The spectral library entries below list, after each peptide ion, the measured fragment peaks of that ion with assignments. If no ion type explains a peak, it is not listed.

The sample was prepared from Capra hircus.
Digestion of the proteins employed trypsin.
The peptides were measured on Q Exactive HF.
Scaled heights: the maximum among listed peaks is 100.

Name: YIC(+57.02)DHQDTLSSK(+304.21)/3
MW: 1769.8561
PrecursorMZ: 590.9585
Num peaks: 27
101.071 2 imm. Q
110.071 27 imm. H
133.043 4 imm. C(cam)
136.076 100 imm. Y
225.098 2 internal DH-CO
249.160 45 a2
253.093 5 internal DH
266.125 5 internal HQ
269.678 3 y2++
276.067 2 internal C(+57.02)D
277.154 5 b2
305.210 4 intact tag
381.152 7 internal DHQ
413.124 12 internal C(+57.02)DH
451.314 21 y1
496.179 3 internal DHQD
526.205 2 internal IC(+57.02)DH
538.346 15 y2
541.183 7 internal C(+57.02)DHQ
625.378 21 y3
661.277 5 a5
689.271 5 b5
738.464 3 y4
817.330 4 b6
932.356 6 b7
1015.398 5 b8-H2O
1033.406 4 b8
Estimated probability: 0.99